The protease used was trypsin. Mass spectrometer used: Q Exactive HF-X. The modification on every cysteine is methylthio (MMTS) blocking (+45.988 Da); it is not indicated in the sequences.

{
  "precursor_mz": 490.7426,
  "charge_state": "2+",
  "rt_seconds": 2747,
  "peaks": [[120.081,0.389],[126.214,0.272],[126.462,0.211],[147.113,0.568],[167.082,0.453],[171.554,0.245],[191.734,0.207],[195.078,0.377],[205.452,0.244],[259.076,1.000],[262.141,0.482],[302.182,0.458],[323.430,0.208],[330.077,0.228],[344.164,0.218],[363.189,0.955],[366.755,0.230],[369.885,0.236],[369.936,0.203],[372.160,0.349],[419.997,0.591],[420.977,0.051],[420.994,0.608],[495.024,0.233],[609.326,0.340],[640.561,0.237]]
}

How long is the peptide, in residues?
Peptide length = 8 residues.

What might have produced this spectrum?
(pyro)-QM(ox)IFVTDK, probability 99%

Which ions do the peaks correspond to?
259.08 b2 | 363.19 y3 | 147.11 y1 | 262.14 y2 | 120.08 immonium F | 195.08 b2-CH4SO | 372.16 b3 | 609.33 y5 | 344.16 a3

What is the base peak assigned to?
m/z: 259.076 | Ion: b2 | Description: the first 2 residues (QM), charge 1+

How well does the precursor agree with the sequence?
Error +2.2 ppm vs. calculated m/z 490.7415.

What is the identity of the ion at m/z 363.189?
m/z: 363.189 | Ion: y3 | Description: the last 3 residues (TDK), charge 1+